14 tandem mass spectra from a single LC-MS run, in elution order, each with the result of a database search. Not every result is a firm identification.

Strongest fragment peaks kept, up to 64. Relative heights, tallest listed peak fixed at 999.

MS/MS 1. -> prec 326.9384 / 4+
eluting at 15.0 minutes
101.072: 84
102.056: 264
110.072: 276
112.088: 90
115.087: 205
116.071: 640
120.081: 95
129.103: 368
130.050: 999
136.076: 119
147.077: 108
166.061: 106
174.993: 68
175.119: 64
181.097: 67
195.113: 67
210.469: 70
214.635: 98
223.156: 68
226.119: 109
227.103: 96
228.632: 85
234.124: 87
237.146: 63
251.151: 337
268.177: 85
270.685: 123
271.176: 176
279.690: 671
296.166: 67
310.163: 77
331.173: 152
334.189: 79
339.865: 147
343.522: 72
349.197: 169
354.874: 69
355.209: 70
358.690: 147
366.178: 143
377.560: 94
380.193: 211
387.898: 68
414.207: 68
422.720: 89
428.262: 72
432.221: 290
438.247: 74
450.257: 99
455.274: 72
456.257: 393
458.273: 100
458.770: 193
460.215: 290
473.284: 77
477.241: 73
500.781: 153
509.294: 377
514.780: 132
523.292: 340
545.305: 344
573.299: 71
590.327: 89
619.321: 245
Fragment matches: 147.077 y1, 545.305 y4, 473.284 b4, 237.146 b4(2+), 458.770 b8(2+), 523.292 b9(2+), 349.197 b9(3+), 130.050 y1-17, 268.177 b2-17, 355.209 b3-17, 455.274 b4-18, 456.257 b4-17, 228.632 b4-17(2+), 450.257 b8-17(2+), 514.780 b9-17(2+), 331.173 internal-SSR, 458.273 internal-RSTI, 460.215 internal-SSRE, 101.072 imm(Q), 102.056 imm(E), 112.088 imm(R-17)
Best match: KRSTISSREIQ
Reliability: very strong, 99%
Close rivals: nothing close
Bond coverage: 5 of 10; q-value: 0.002

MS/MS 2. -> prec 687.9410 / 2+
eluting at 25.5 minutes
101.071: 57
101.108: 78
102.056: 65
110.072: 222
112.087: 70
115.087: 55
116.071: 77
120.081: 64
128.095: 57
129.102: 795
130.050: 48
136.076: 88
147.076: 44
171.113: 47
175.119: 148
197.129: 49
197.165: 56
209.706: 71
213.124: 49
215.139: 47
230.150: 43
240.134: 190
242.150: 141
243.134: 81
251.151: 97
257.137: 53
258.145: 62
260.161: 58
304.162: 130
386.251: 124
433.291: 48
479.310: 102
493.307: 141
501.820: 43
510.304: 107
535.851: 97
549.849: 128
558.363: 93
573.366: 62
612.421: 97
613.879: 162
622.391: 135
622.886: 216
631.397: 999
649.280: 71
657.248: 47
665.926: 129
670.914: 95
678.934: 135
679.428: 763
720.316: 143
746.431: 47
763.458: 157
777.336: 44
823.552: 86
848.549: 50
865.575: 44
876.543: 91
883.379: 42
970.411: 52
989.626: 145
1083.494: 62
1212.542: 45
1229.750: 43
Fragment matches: 260.161 y2, 510.304 y4, 763.458 y6, 876.543 y7, 989.626 y8, 573.366 y9(2+), 230.150 b2, 386.251 b3, 612.421 b5, 865.575 b7, 433.291 b7(2+), 501.820 b8(2+), 558.363 b9(2+), 622.391 b10(2+), 242.150 y2-18, 243.134 y2-17, 746.431 y6-17, 1229.750 y10-17, 213.124 b2-17, 848.549 b7-17, 493.307 b8-17(2+), 549.849 b9-17(2+), 613.879 b10-17(2+), 101.108 a1, 678.934 parent-18(2+), 679.428 parent-17(2+), 101.071 imm(Q), 110.072 imm(H), 112.087 imm(R-17)
Best match: KTRIIPRHLQL
Reliability: very strong, 99%
Close rivals: nothing close
Bond coverage: 8 of 10; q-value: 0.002

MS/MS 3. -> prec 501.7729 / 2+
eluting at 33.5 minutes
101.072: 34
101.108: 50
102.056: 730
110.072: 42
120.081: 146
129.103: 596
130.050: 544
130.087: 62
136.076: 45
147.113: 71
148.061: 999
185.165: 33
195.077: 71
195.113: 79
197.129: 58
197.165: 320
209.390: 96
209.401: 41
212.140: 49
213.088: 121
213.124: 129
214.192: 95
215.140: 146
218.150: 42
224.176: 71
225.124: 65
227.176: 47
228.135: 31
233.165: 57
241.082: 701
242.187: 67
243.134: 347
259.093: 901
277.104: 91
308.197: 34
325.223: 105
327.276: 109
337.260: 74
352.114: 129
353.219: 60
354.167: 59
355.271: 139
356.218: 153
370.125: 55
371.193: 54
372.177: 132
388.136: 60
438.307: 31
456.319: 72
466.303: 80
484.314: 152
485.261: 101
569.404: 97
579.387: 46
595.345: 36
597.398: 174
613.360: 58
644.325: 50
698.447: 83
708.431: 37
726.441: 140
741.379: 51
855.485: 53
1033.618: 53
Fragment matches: 148.061 y1, 277.104 y2, 242.187 b2, 355.271 b3, 484.314 b4, 597.398 b5, 726.441 b6, 855.485 b7, 130.050 y1-18, 259.093 y2-18, 388.136 y3-18, 224.176 b2-18, 337.260 b3-18, 466.303 b4-18, 579.387 b5-18, 708.431 b6-18, 101.108 a1, 214.192 a2, 327.276 a3, 456.319 a4, 569.404 a5, 698.447 a6, 215.140 internal-LE-28, 225.124 internal-LE-18, 227.176 internal-IL, 243.134 internal-LE, 354.167 internal-ELE-18, 356.218 internal-ILE, 372.177 internal-ELE, 485.261 internal-LELE, 102.056 imm(E)
Best match: KILELEEE
Reliability: very strong, 99%
Close rivals: nothing close
Bond coverage: 6 of 7; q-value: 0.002

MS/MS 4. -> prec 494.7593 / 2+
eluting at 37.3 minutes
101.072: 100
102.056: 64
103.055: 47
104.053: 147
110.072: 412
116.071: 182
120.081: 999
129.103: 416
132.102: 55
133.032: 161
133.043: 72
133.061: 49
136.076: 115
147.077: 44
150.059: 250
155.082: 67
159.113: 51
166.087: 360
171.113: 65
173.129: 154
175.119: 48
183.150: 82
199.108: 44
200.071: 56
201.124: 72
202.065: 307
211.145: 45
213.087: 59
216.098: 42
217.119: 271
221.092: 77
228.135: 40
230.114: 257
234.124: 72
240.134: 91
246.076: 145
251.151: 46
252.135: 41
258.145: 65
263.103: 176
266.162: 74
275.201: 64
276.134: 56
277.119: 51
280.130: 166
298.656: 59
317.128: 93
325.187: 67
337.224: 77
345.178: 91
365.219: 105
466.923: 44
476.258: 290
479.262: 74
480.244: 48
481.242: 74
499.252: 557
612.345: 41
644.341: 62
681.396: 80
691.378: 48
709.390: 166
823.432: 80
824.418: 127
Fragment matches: 166.087 y1, 280.130 y2, 644.341 y6, 258.145 b2, 345.178 b3, 499.252 b5, 298.656 b6(2+), 709.390 b7, 823.432 b8, 263.103 y2-17, 240.134 b2-18, 481.242 b5-18, 691.378 b7-18, 681.396 a7, 252.135 internal-PGP, 325.187 internal-PLN, 365.219 internal-PGPL, 479.262 internal-PGPLN, 102.056 imm(E), 120.081 imm(F)
Best match: KESPGPLNF
Reliability: very strong, 99%
Close rivals: nothing close
Bond coverage: 6 of 8; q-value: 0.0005

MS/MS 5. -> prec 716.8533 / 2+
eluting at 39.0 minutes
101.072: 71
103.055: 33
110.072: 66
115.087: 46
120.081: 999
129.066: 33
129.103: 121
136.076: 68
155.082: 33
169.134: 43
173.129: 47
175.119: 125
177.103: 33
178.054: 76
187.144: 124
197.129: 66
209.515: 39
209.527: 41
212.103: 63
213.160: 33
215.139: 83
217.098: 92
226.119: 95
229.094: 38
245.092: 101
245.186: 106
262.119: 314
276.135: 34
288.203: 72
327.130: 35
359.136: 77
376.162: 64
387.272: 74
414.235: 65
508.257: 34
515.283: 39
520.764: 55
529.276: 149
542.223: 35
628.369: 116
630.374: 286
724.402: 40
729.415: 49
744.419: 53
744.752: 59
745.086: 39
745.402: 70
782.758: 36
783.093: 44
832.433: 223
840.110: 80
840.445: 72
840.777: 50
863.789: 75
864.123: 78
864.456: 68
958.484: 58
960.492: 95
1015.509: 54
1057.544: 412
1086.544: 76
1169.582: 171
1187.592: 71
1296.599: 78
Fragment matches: 175.119 y1, 288.203 y2, 387.272 y3, 630.374 y5, 745.402 y6, 832.433 y7, 960.492 y8, 1057.544 y9, 529.276 y9(2+), 262.119 b2, 376.162 b3, 520.764 y9-17(2+), 245.092 b2-17, 359.136 b3-17, 212.103 internal-NP, 213.160 internal-VI, 226.119 internal-PQ, 229.094 internal-NN, 101.072 imm(Q), 120.081 imm(F)
Best match: FNNPQSDGWVIR
Reliability: very strong, 99%
Close rivals: nothing close
Bond coverage: 9 of 11; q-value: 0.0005

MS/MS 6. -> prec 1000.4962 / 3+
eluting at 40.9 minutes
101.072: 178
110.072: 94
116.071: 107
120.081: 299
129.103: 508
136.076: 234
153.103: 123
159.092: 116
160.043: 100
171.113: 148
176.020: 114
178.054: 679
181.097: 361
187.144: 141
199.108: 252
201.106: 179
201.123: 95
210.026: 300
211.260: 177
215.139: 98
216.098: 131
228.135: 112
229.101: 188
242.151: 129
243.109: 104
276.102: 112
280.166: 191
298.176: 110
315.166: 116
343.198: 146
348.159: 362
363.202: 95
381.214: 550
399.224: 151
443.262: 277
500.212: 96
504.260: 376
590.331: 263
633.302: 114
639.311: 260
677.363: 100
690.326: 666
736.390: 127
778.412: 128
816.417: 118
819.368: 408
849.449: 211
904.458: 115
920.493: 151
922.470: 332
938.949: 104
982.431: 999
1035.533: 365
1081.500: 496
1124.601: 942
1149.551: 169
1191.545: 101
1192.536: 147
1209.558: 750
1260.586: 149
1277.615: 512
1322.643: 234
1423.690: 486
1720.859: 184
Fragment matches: 348.159 y3, 504.260 y4, 633.302 y5, 690.326 y6, 819.368 y7, 982.431 y8, 1081.500 y9, 1209.558 y10, 1322.643 y11, 1423.690 y12, 1720.859 y15, 443.262 b4, 590.331 b5, 677.363 b6, 778.412 b7, 849.449 b8, 920.493 b9, 1149.551 b11, 1277.615 b12, 639.311 b12(2+), 1191.545 y10-18, 1192.536 y10-17, 199.108 b2-17, 1260.586 b12-17, 187.144 internal-TI-28, 201.106 internal-PM-28, 201.123 internal-TV, 215.139 internal-TI, 216.098 internal-SQ, 228.135 internal-QV, 229.101 internal-PM, 242.151 internal-IQ, 243.109 internal-NQ, 280.166 internal-PTV-18, 298.176 internal-PTV, 315.166 internal-SQV, 343.198 internal-TIQ, 399.224 internal-PTVT, 101.072 imm(Q), 120.081 imm(F), 136.076 imm(Y)
Best match: KSQVFSTAADNQPTVTIQVYEGERPMT isolated at M+2
Reliability: very strong, 99%
Close rivals: nothing close
Bond coverage: 18 of 26; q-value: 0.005

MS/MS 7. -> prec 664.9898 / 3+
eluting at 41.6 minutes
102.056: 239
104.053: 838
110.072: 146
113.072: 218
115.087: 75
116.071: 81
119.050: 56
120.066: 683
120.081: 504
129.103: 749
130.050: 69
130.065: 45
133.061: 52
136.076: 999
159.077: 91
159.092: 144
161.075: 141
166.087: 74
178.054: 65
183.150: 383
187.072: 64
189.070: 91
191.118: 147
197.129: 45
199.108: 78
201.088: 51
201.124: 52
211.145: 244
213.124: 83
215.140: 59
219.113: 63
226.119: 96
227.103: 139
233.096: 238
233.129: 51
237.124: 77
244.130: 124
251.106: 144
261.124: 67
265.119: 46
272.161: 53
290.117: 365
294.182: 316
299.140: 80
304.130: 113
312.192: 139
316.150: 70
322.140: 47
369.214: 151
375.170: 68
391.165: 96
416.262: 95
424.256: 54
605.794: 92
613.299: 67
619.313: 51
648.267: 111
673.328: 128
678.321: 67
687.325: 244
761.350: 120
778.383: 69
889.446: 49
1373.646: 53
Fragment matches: 120.066 y1, 251.106 y2, 619.313 y6, 244.130 b2, 375.170 b3, 648.267 b6, 761.350 b7, 889.446 b8, 605.794 b11(2+), 1373.646 b12, 687.325 b12(2+), 102.056 y1-18, 233.096 y2-18, 290.117 y3-18, 391.165 y4-18, 226.119 b2-18, 227.103 b2-17, 678.321 b12-18(2+), 159.077 internal-GT, 161.075 internal-GM-28, 183.150 internal-PL-28, 187.072 internal-GE, 189.070 internal-GM, 197.129 internal-LT-18, 211.145 internal-PL, 215.140 internal-LT, 233.129 internal-YP-28, 237.124 internal-TY-28, 261.124 internal-YP, 265.119 internal-TY, 272.161 internal-LTG, 294.182 internal-PLT-18, 304.130 internal-GTY-18, 312.192 internal-PLT, 322.140 internal-GTY, 369.214 internal-PLTG, 104.053 imm(M), 136.076 imm(Y)
Best match: KDMSGELKGTYYPLTGMT isolated at M+1
Reliability: very strong, 99%
Close rivals: nothing close
Bond coverage: 9 of 17; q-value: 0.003

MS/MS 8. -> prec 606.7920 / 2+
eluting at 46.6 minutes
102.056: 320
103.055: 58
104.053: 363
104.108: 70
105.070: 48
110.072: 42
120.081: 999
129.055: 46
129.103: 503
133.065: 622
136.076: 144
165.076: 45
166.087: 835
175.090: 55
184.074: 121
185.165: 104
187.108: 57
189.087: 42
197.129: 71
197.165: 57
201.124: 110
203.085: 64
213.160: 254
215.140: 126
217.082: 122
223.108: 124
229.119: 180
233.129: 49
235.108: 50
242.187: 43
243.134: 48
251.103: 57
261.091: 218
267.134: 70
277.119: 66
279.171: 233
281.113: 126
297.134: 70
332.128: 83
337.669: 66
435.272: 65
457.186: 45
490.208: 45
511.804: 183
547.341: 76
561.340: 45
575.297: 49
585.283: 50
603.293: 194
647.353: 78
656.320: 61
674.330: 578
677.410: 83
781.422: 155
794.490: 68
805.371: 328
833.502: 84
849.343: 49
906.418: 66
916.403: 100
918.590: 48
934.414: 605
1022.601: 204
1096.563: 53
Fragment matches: 166.087 y1, 279.171 y2, 490.208 b5, 603.293 b6, 674.330 b7, 337.669 b7(2+), 805.371 b8, 934.414 b9, 585.283 b6-18, 656.320 b7-18, 916.403 b9-18, 575.297 a6, 906.418 a9, 175.090 internal-AM-28, 201.124 internal-SI, 203.085 internal-AM, 215.140 internal-EI-28, 243.134 internal-EI, 261.091 internal-ME, 332.128 internal-AME, 102.056 imm(E), 104.053 imm(M), 120.081 imm(F)
Best match: KC(+57.02)GGSIAMEIF
Reliability: very strong, 99%
Close rivals: nothing close
Bond coverage: 6 of 10; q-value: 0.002

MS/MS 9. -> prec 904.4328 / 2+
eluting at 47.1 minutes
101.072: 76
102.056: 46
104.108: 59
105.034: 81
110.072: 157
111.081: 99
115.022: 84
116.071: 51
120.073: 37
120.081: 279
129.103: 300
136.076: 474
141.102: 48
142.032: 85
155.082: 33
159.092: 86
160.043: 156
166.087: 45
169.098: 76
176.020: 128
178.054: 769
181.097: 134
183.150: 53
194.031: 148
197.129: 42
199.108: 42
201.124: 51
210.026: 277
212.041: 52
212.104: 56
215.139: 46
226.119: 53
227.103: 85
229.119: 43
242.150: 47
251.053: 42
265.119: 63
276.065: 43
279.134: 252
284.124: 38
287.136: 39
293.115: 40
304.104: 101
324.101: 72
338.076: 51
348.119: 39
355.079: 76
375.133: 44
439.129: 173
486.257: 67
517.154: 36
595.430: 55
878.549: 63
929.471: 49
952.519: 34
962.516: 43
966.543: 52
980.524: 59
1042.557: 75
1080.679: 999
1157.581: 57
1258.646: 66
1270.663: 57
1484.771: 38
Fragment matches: 929.471 y8, 1042.557 y9, 1157.581 y10, 1270.663 y11, 1484.771 y13, 324.101 b2, 439.129 b3, 287.136 y3-18, 101.072 imm(Q), 102.056 imm(E), 136.076 imm(Y)
Best match: YC(+57.02)DVLDIRPEELQSA
Reliability: strong, 90%
Close rivals: nothing close
Bond coverage: 6 of 14; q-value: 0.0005

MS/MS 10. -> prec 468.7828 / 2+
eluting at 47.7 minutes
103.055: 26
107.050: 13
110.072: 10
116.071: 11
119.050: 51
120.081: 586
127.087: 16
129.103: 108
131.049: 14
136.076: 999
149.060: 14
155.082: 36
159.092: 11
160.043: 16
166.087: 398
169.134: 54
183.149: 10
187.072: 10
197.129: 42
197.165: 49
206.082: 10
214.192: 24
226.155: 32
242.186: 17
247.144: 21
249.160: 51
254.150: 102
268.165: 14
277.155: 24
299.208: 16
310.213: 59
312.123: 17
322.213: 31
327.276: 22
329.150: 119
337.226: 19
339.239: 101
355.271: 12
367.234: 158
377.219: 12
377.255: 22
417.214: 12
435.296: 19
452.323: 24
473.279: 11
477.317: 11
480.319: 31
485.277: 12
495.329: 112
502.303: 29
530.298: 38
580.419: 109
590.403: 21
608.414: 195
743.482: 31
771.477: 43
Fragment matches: 166.087 y1, 329.150 y2, 242.186 b2, 299.208 b3, 495.329 b5, 608.414 b6, 771.477 b7, 477.317 b5-18, 590.403 b6-18, 214.192 a2, 580.419 a6, 743.482 a7, 127.087 internal-GP-28, 155.082 internal-GP, 169.134 internal-PV-28, 197.129 internal-PV, 249.160 internal-LY-28, 254.150 internal-GPV, 268.165 internal-IGP, 277.155 internal-LY, 310.213 internal-PVL, 367.234 internal-IGPV, 473.279 internal-PVLY, 120.081 imm(F), 136.076 imm(Y)
Best match: KIGPVLYF
Reliability: very strong, 99%
Close rivals: nothing close
Bond coverage: 5 of 7; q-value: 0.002

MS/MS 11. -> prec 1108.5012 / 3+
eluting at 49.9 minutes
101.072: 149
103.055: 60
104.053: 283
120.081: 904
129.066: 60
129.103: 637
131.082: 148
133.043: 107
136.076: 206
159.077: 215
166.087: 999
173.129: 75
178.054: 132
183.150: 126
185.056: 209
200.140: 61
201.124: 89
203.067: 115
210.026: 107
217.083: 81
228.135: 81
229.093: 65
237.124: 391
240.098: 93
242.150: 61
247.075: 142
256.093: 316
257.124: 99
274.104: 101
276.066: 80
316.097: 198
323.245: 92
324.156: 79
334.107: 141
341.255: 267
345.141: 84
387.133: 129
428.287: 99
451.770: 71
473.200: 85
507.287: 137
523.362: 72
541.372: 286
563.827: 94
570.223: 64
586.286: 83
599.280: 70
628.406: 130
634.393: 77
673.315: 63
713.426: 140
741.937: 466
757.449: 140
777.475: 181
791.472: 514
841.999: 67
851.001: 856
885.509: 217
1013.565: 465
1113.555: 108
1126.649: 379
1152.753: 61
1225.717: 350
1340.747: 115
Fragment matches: 166.087 y1, 237.124 y2, 324.156 y3, 570.223 y5, 341.255 b3, 428.287 b4, 541.372 b5, 628.406 b6, 757.449 b7, 885.509 b8, 1013.565 b9, 507.287 b9(2+), 1126.649 b10, 563.827 b10(2+), 1225.717 b11, 1340.747 b12, 323.245 b3-18, 523.362 b5-18, 131.082 internal-SA-28, 159.077 internal-SA, 173.129 internal-SL-28, 185.056 internal-DS-18, 201.124 internal-SL, 203.067 internal-DS, 217.083 internal-SE, 228.135 internal-GGL, 242.150 internal-QL, 247.075 internal-MD, 256.093 internal-DSA-18, 257.124 internal-QQ, 274.104 internal-DSA, 276.066 internal-DC(+57.02), 316.097 internal-MDS-18, 334.107 internal-MDS, 345.141 internal-SEQ, 473.200 internal-SEQQ, 101.072 imm(Q), 104.053 imm(M), 120.081 imm(F), 133.043 imm(C(cam)), 136.076 imm(Y)
Best match: KLVSLSEQQLVDC(+57.02)SGSYGNQGC(+57.02)N(+0.98)GGLMDSAF isolated at M+1
Reliability: weak, 40%
Close rivals: KLVSLSEQQLVDC(+57.02)SGSYGNQGC(+57.02)NGGLMDSAF isolated at M+2 - weak, 40%; KLVSLSEQQLVDC(+57.02)SGSYGN(+0.98)QGC(+57.02)NGGLMDSAF isolated at M+1 - very weak, 10%; something else - very weak, 10%
The extra dalton could be deamidation or an isotope peak.

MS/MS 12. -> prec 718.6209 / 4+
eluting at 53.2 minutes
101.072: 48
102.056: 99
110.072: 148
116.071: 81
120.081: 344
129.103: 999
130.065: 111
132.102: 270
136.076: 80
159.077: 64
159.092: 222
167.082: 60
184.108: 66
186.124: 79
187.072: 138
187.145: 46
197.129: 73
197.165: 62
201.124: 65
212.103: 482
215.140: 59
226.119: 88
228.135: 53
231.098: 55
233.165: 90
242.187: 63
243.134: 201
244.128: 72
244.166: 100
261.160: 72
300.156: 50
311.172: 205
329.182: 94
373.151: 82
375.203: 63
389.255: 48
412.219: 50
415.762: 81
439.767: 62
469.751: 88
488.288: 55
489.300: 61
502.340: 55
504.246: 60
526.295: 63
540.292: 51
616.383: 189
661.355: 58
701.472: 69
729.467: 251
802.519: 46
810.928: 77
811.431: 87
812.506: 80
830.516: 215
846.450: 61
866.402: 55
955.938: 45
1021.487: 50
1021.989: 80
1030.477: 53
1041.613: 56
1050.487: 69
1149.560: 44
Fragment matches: 132.102 y1, 504.246 y4, 1030.477 y9, 866.402 y15(2+), 1021.487 y18(2+), 242.187 b2, 389.255 b3, 502.340 b4, 616.383 b6, 729.467 b7, 830.516 b8, 415.762 b8(2+), 1041.613 b10, 243.134 y2-18, 300.156 y3-18, 186.124 b3-18(2+), 812.506 b8-18, 701.472 a7, 802.519 a8, 228.135 internal-IGG, 311.172 internal-PNV, 329.182 internal-GGLT, 373.151 internal-WGE, 375.203 internal-FIGG, 412.219 internal-TPNV, 101.072 imm(Q), 102.056 imm(E), 110.072 imm(H), 120.081 imm(F), 159.092 imm(W), 1021.989 y18(2+) isotope
Best match: KLFIGGLTPNVTEDDLKGHFGQWGEL
Reliability: strong, 90%
Close rivals: nothing close
Bond coverage: 11 of 25; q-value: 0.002

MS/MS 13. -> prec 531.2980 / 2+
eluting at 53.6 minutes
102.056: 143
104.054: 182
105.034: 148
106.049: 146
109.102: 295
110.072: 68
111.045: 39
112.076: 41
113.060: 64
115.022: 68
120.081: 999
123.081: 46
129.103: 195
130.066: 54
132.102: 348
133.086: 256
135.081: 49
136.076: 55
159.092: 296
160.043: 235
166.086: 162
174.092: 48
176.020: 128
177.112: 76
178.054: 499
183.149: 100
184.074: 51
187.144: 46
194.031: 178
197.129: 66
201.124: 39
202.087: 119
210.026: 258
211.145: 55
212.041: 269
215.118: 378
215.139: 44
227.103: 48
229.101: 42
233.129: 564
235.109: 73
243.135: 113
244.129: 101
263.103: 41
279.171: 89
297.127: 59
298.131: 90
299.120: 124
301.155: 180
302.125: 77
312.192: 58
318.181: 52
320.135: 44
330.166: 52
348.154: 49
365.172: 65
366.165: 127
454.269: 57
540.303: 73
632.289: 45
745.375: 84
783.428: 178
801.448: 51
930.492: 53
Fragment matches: 132.102 y1, 279.171 y2, 244.129 b2, 454.269 b4, 783.428 b7, 930.492 b8, 227.103 b2-17, 312.192 internal-PIT, 330.166 internal-TLD, 540.303 internal-PITLD, 120.081 imm(F)
Best match: KDPITLDFL
Reliability: moderate, 70%
Close rivals: something else - very weak, 30%

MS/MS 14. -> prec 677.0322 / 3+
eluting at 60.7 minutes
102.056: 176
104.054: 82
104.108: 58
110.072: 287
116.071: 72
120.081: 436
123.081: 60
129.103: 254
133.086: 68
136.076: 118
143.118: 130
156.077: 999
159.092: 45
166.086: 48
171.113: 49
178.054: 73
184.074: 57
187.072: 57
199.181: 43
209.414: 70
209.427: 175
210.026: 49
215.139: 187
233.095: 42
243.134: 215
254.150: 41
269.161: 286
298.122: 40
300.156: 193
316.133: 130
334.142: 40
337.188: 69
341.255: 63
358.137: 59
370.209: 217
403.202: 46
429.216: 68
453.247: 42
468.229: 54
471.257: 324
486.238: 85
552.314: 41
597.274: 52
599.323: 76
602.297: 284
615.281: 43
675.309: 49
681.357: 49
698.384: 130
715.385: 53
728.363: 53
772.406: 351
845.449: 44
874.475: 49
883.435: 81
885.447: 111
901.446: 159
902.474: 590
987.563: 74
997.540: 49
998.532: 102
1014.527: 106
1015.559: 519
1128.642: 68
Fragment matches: 156.077 y1, 269.161 y2, 370.209 y3, 471.257 y4, 602.297 y5, 715.385 y6, 772.406 y7, 901.446 y8, 1014.527 y9, 341.255 b3, 698.384 b6, 845.449 b7, 902.474 b8, 1015.559 b9, 1128.642 b10, 453.247 y4-18, 883.435 y8-18, 552.314 b5-17, 681.357 b6-17, 885.447 b8-17, 997.540 b9-18, 998.532 b9-17, 874.475 a8, 987.563 a9, 143.118 internal-GI-28, 171.113 internal-GI, 187.072 internal-EG, 215.139 internal-TI, 233.095 internal-MT, 243.134 internal-LE, 300.156 internal-LEG, 334.142 internal-EFG, 358.137 internal-NNE, 403.202 internal-GLMT, 102.056 imm(E), 104.054 imm(M), 110.072 imm(H), 120.081 imm(F)
Best match: KVINNEFGILEGLMTTIH
Reliability: very strong, 99%
Close rivals: nothing close
Bond coverage: 13 of 17; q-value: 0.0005

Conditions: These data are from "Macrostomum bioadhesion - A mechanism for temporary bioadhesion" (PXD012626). The sample is from Macrostomum lignano. Conditions of this sample: strain: DV1; material: tail tissue; extract: deglycosylated. Digestion of the proteins employed Lys-N. Instrument: Q Exactive; fragmentation: HCD.